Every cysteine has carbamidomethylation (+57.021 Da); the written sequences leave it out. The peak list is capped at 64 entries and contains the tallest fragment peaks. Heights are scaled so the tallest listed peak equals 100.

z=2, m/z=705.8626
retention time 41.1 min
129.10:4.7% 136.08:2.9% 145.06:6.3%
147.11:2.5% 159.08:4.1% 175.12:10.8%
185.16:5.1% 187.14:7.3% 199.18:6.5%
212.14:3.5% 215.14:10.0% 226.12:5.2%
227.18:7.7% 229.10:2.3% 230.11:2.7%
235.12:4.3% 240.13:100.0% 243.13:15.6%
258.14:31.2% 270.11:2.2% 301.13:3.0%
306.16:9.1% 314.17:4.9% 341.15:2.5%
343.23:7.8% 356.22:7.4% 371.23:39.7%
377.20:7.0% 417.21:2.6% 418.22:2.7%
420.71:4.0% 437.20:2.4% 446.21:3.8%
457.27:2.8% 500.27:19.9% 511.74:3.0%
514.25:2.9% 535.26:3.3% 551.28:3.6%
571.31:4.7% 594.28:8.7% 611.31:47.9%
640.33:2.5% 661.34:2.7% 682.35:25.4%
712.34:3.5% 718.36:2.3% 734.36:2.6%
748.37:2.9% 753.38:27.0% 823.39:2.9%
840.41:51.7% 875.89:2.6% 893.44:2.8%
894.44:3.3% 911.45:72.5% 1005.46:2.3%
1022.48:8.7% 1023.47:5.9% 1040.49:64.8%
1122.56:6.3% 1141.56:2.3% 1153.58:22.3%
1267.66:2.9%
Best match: [+43.0058]-TLLEASAAPHAMR
Probability correct: 0.99
PTMs: carbamylation on the N-terminus
Chemical formula: C59H99N19O19S
Share of listed intensity explained: 88%
Backbone bonds with an ion: 12 of 12
Neutral mass: 1409.711 Da
Peak assignments: 240.13 b2-H2O | 911.45 y9 | 1040.49 y10 | 840.41 y8 | 611.31 y5 | 371.23 b3 | 258.14 b2 | 753.38 y7 | 682.35 y6 | 1153.58 y11 | 500.27 b4 | 243.13 internal-LE | 175.12 y1 | 215.14 internal-LE-CO | 306.16 y2 | 1022.48 y10-H2O | 594.28 y5-NH3 | 343.23 a3 | 227.18 internal-LL | 356.22 internal-LLE | 377.20 y3 | 199.18 internal-LL-CO | 145.06 b1 | 1023.47 y10-NH3 | 314.17 internal-LEA | 571.31 b5 | 235.12 internal-PH | 159.08 internal-AS | 420.71 y8^2 | 511.74 y10-H2O^2 | 823.39 y8-NH3 | 514.25 y4 | 893.44 y9-H2O | 230.11 internal-ASA | 640.33 b6-H2O | 437.20 internal-PHAM

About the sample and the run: The sample originates from Homo sapiens. Sample conditions: clinical group: histologically normal; time: adult; material: monocytes; extract: basic reversed-phase peptide fractionation; method: basic reversed-phase fractionation, LTQ Orbitrap Elite; fraction: 12. Precursors were fragmented using HCD.